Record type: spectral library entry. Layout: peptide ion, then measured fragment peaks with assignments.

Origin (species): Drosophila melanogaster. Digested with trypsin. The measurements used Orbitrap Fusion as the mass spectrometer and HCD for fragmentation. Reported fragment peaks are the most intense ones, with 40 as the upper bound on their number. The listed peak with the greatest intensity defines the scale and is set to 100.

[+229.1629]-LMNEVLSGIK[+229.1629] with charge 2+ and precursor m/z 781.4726
#1 Mz: 120.0808 | ab: 11
#2 Mz: 136.0757 | ab: 8
#3 Mz: 175.1189 | ab: 8
#4 Mz: 230.1700 | ab: 100 | annotation: cleaved tag
#5 Mz: 315.2590 | ab: 27 | annotation: a1
#6 Mz: 343.2538 | ab: 45 | annotation: b1
#7 Mz: 376.2753 | ab: 54 | annotation: y1
#8 Mz: 414.2909 | ab: 14
#9 Mz: 474.2943 | ab: 23 | annotation: b2
#10 Mz: 485.3281 | ab: 40
#11 Mz: 489.3593 | ab: 10 | annotation: y2
#12 Mz: 546.3809 | ab: 27 | annotation: y3
#13 Mz: 588.3372 | ab: 18 | annotation: b3
#14 Mz: 633.4129 | ab: 45 | annotation: y4
#15 Mz: 639.4023 | ab: 7
#16 Mz: 680.3203 | ab: 7
#17 Mz: 689.3848 | ab: 23 | annotation: a4
#18 Mz: 717.3798 | ab: 60 | annotation: b4
#19 Mz: 746.4969 | ab: 35 | annotation: y5
#20 Mz: 768.4449 | ab: 45
#21 Mz: 772.9622 | ab: 12 | annotation: precursor-NH3^2+
#22 Mz: 777.3734 | ab: 53
#23 Mz: 788.4534 | ab: 11 | annotation: a5
#24 Mz: 816.4482 | ab: 44 | annotation: b5
#25 Mz: 845.5655 | ab: 18 | annotation: y6
#26 Mz: 876.4417 | ab: 7
#27 Mz: 899.4858 | ab: 11
#28 Mz: 929.5322 | ab: 26 | annotation: b6
#29 Mz: 947.4792 | ab: 8
#30 Mz: 974.6070 | ab: 7 | annotation: y7
#31 Mz: 1016.5644 | ab: 15 | annotation: b7
#32 Mz: 1018.5157 | ab: 8
#33 Mz: 1028.5276 | ab: 14
#34 Mz: 1073.5851 | ab: 15 | annotation: b8
#35 Mz: 1088.6503 | ab: 15 | annotation: y8
#36 Mz: 1186.6692 | ab: 10 | annotation: b9
#37 Mz: 1219.6912 | ab: 15 | annotation: y9
#38 Mz: 1403.8115 | ab: 12
#39 Mz: 1404.8120 | ab: 27
#40 Mz: 1406.8185 | ab: 20
Assignment confidence: almost certain, 99%

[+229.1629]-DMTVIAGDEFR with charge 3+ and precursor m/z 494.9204
#1 Mz: 120.0808 | ab: 6 | annotation: imm F
#2 Mz: 157.1336 | ab: 4
#3 Mz: 158.0925 | ab: 8 | annotation: y1-NH3
#4 Mz: 173.0558 | ab: 3 | annotation: int(GD)
#5 Mz: 175.1190 | ab: 16 | annotation: y1
#6 Mz: 190.0975 | ab: 4
#7 Mz: 230.1702 | ab: 6 | annotation: cleaved tag
#8 Mz: 231.1127 | ab: 2
#9 Mz: 244.0927 | ab: 6 | annotation: int(AGD)
#10 Mz: 245.0767 | ab: 4 | annotation: int(DE)
#11 Mz: 280.1409 | ab: 5
#12 Mz: 302.0981 | ab: 6 | annotation: int(GDE)
#13 Mz: 305.1606 | ab: 10 | annotation: y2-NH3
#14 Mz: 322.1871 | ab: 31 | annotation: y2
#15 Mz: 345.1969 | ab: 18 | annotation: b1
#16 Mz: 373.1352 | ab: 3 | annotation: int(AGDE)
#17 Mz: 376.2755 | ab: 2
#18 Mz: 388.2391 | ab: 5
#19 Mz: 416.1927 | ab: 3
#20 Mz: 433.2192 | ab: 4 | annotation: y3-H2O
#21 Mz: 448.2427 | ab: 8 | annotation: a2
#22 Mz: 451.2297 | ab: 29 | annotation: y3
#23 Mz: 476.2374 | ab: 31 | annotation: b2
#24 Mz: 533.2592 | ab: 17
#25 Mz: 533.2932 | ab: 3
#26 Mz: 549.2904 | ab: 19 | annotation: a3
#27 Mz: 559.2747 | ab: 39 | annotation: b3-H2O
#28 Mz: 566.2568 | ab: 8 | annotation: y4
#29 Mz: 577.2851 | ab: 100 | annotation: b3
#30 Mz: 604.3328 | ab: 4
#31 Mz: 606.2513 | ab: 3 | annotation: y5-NH3
#32 Mz: 623.2783 | ab: 49 | annotation: y5
#33 Mz: 632.3276 | ab: 8
#34 Mz: 648.3589 | ab: 23 | annotation: a4
#35 Mz: 658.3434 | ab: 13 | annotation: b4-H2O
#36 Mz: 676.3537 | ab: 70 | annotation: b4
#37 Mz: 677.2882 | ab: 3 | annotation: y6-NH3
#38 Mz: 694.3155 | ab: 64 | annotation: y6
#39 Mz: 789.4380 | ab: 8 | annotation: b5
#40 Mz: 807.3998 | ab: 17 | annotation: y7
Assignment confidence: almost certain, 99%

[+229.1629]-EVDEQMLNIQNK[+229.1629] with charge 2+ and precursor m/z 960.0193
#1 Mz: 176.1598 | ab: 4
#2 Mz: 186.1530 | ab: 4
#3 Mz: 188.1597 | ab: 6
#4 Mz: 228.1344 | ab: 4 | annotation: int(LN)
#5 Mz: 230.1702 | ab: 100 | annotation: cleaved tag
#6 Mz: 313.2437 | ab: 5
#7 Mz: 331.2179 | ab: 23 | annotation: a1
#8 Mz: 359.2127 | ab: 54 | annotation: b1
#9 Mz: 373.1354 | ab: 4 | annotation: int(DEQ)
#10 Mz: 376.2756 | ab: 28 | annotation: y1
#11 Mz: 430.2863 | ab: 11 | annotation: a2
#12 Mz: 458.2813 | ab: 21 | annotation: b2
#13 Mz: 473.2922 | ab: 5 | annotation: y2-NH3
#14 Mz: 475.3077 | ab: 4
#15 Mz: 490.3188 | ab: 35 | annotation: y2
#16 Mz: 501.3236 | ab: 4
#17 Mz: 573.3084 | ab: 78 | annotation: b3
#18 Mz: 600.3677 | ab: 4 | annotation: y3-H2O
#19 Mz: 601.3506 | ab: 11 | annotation: y3-NH3
#20 Mz: 618.3776 | ab: 38 | annotation: y3
#21 Mz: 674.3564 | ab: 12 | annotation: a4
#22 Mz: 702.3513 | ab: 34 | annotation: b4
#23 Mz: 719.3779 | ab: 10
#24 Mz: 731.4620 | ab: 18 | annotation: y4
#25 Mz: 802.4155 | ab: 16 | annotation: a5
#26 Mz: 828.4783 | ab: 6 | annotation: y5-NH3
#27 Mz: 830.4103 | ab: 60 | annotation: b5
#28 Mz: 845.5049 | ab: 24 | annotation: y5
#29 Mz: 933.4562 | ab: 10
#30 Mz: 951.5085 | ab: 9 | annotation: precursor-NH3^2+
#31 Mz: 1046.5402 | ab: 5 | annotation: a7
#32 Mz: 1074.5344 | ab: 24 | annotation: b7
#33 Mz: 1089.6296 | ab: 10 | annotation: y7
#34 Mz: 1160.5830 | ab: 5 | annotation: a8
#35 Mz: 1188.5774 | ab: 31 | annotation: b8
#36 Mz: 1217.6887 | ab: 4 | annotation: y8
#37 Mz: 1301.6613 | ab: 9 | annotation: b9
#38 Mz: 1346.7310 | ab: 6 | annotation: y9
#39 Mz: 1429.7211 | ab: 3 | annotation: b10
#40 Mz: 1761.9066 | ab: 4
Assignment confidence: almost certain, 99%

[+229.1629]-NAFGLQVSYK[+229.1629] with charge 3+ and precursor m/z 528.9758
#1 Mz: 120.0808 | ab: 6 | annotation: imm F
#2 Mz: 136.0757 | ab: 6 | annotation: imm Y
#3 Mz: 143.1179 | ab: 3 | annotation: int(GL-CO)
#4 Mz: 171.1128 | ab: 2 | annotation: int(GL)
#5 Mz: 175.1189 | ab: 3
#6 Mz: 182.1287 | ab: 2
#7 Mz: 183.1127 | ab: 3
#8 Mz: 200.1392 | ab: 2
#9 Mz: 223.1075 | ab: 7
#10 Mz: 230.1700 | ab: 16 | annotation: cleaved tag
#11 Mz: 242.1497 | ab: 2 | annotation: int(LQ)
#12 Mz: 248.1804 | ab: 2
#13 Mz: 281.6626 | ab: 2
#14 Mz: 310.1734 | ab: 3
#15 Mz: 344.2126 | ab: 7 | annotation: b1
#16 Mz: 376.2751 | ab: 41 | annotation: y1
#17 Mz: 387.2546 | ab: 5 | annotation: a2
#18 Mz: 415.2497 | ab: 20 | annotation: b2
#19 Mz: 418.2467 | ab: 2 | annotation: y5-H2O^2+
#20 Mz: 489.2566 | ab: 2
#21 Mz: 491.2807 | ab: 2
#22 Mz: 492.2846 | ab: 2
#23 Mz: 534.3231 | ab: 4 | annotation: a3
#24 Mz: 539.3383 | ab: 32 | annotation: y2
#25 Mz: 545.2758 | ab: 3
#26 Mz: 562.3180 | ab: 19 | annotation: b3
#27 Mz: 591.3448 | ab: 2 | annotation: a4
#28 Mz: 608.3603 | ab: 2 | annotation: y3-H2O
#29 Mz: 618.3347 | ab: 2
#30 Mz: 619.3394 | ab: 100 | annotation: b4
#31 Mz: 626.3704 | ab: 61 | annotation: y3
#32 Mz: 629.3428 | ab: 4
#33 Mz: 704.4283 | ab: 14 | annotation: a5
#34 Mz: 725.4387 | ab: 23 | annotation: y4
#35 Mz: 732.4235 | ab: 35 | annotation: b5
#36 Mz: 749.4496 | ab: 6
#37 Mz: 832.4874 | ab: 4 | annotation: a6
#38 Mz: 836.4710 | ab: 5 | annotation: y5-NH3
#39 Mz: 853.4963 | ab: 2 | annotation: y5
#40 Mz: 860.4821 | ab: 24 | annotation: b6
Assignment confidence: almost certain, 99%

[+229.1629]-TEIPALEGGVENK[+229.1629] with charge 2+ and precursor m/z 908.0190
#1 Mz: 169.0970 | ab: 4 | annotation: int(PA)
#2 Mz: 173.1494 | ab: 4
#3 Mz: 175.1188 | ab: 4
#4 Mz: 176.1594 | ab: 3
#5 Mz: 186.1528 | ab: 4
#6 Mz: 188.1595 | ab: 4
#7 Mz: 230.1699 | ab: 60 | annotation: cleaved tag
#8 Mz: 248.1804 | ab: 5
#9 Mz: 287.1909 | ab: 3
#10 Mz: 303.2222 | ab: 6 | annotation: a1
#11 Mz: 331.2173 | ab: 14 | annotation: b1
#12 Mz: 376.2751 | ab: 17 | annotation: y1
#13 Mz: 411.2231 | ab: 4 | annotation: int(EIPA)
#14 Mz: 416.2334 | ab: 3
#15 Mz: 432.2648 | ab: 16 | annotation: a2
#16 Mz: 442.2490 | ab: 4 | annotation: b2-H2O
#17 Mz: 460.2598 | ab: 100 | annotation: b2
#18 Mz: 490.3179 | ab: 17 | annotation: y2
#19 Mz: 545.3489 | ab: 23 | annotation: a3
#20 Mz: 573.3437 | ab: 42 | annotation: b3
#21 Mz: 619.3606 | ab: 15 | annotation: y3
#22 Mz: 670.3966 | ab: 4 | annotation: b4
#23 Mz: 718.4297 | ab: 3 | annotation: y4
#24 Mz: 741.4333 | ab: 11 | annotation: b5
#25 Mz: 775.4506 | ab: 7 | annotation: y5
#26 Mz: 832.4717 | ab: 24 | annotation: y6
#27 Mz: 854.5176 | ab: 7 | annotation: b6
#28 Mz: 875.4775 | ab: 5
#29 Mz: 961.5147 | ab: 11 | annotation: y7
#30 Mz: 983.5598 | ab: 6 | annotation: b7
#31 Mz: 1074.5972 | ab: 6 | annotation: y8
#32 Mz: 1087.5662 | ab: 3
#33 Mz: 1097.6018 | ab: 3 | annotation: b9
#34 Mz: 1145.6348 | ab: 6 | annotation: y9
#35 Mz: 1224.6753 | ab: 3 | annotation: y10-H2O
#36 Mz: 1225.6653 | ab: 4 | annotation: y10-NH3
#37 Mz: 1242.6871 | ab: 42 | annotation: y10
#38 Mz: 1355.7703 | ab: 4 | annotation: y11
#39 Mz: 1657.9022 | ab: 5
#40 Mz: 1659.9030 | ab: 4
Assignment confidence: almost certain, 99%

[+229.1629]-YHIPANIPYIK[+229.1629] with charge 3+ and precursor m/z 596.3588
#1 Mz: 120.0807 | ab: 8
#2 Mz: 136.0756 | ab: 10 | annotation: imm Y
#3 Mz: 141.1022 | ab: 5 | annotation: int(PA-CO)
#4 Mz: 169.0970 | ab: 15 | annotation: int(PA)
#5 Mz: 175.1189 | ab: 8
#6 Mz: 226.1185 | ab: 5
#7 Mz: 230.1699 | ab: 55 | annotation: cleaved tag
#8 Mz: 233.1281 | ab: 20 | annotation: int(PY-CO)
#9 Mz: 238.1183 | ab: 5
#10 Mz: 248.1804 | ab: 9
#11 Mz: 251.6522 | ab: 5
#12 Mz: 255.1447 | ab: 9
#13 Mz: 261.1230 | ab: 12 | annotation: int(PY)
#14 Mz: 283.1396 | ab: 43 | annotation: int(PAN)
#15 Mz: 322.1915 | ab: 8 | annotation: b3^2+
#16 Mz: 343.2533 | ab: 5
#17 Mz: 365.2382 | ab: 6 | annotation: a1
#18 Mz: 370.7173 | ab: 6 | annotation: b4^2+
#19 Mz: 375.2411 | ab: 6 | annotation: y4^2+
#20 Mz: 376.2750 | ab: 78 | annotation: y1
#21 Mz: 393.2328 | ab: 21 | annotation: b1
#22 Mz: 396.2237 | ab: 6 | annotation: int(IPAN)
#23 Mz: 400.2751 | ab: 7
#24 Mz: 406.2359 | ab: 13 | annotation: b5^2+
#25 Mz: 449.7612 | ab: 5
#26 Mz: 463.2575 | ab: 12 | annotation: b6^2+
#27 Mz: 463.7588 | ab: 12 | annotation: b6^2+ isotope
#28 Mz: 489.3590 | ab: 50 | annotation: y2
#29 Mz: 502.2972 | ab: 12 | annotation: a2
#30 Mz: 530.2917 | ab: 100 | annotation: b2
#31 Mz: 547.3429 | ab: 18
#32 Mz: 564.8724 | ab: 27
#33 Mz: 615.3809 | ab: 18 | annotation: a3
#34 Mz: 643.3757 | ab: 95 | annotation: b3
#35 Mz: 652.4222 | ab: 33 | annotation: y3
#36 Mz: 702.3495 | ab: 9
#37 Mz: 749.4749 | ab: 85 | annotation: y4
#38 Mz: 756.4350 | ab: 5
#39 Mz: 772.4551 | ab: 5
#40 Mz: 925.5089 | ab: 12 | annotation: b6
Assignment confidence: almost certain, 99%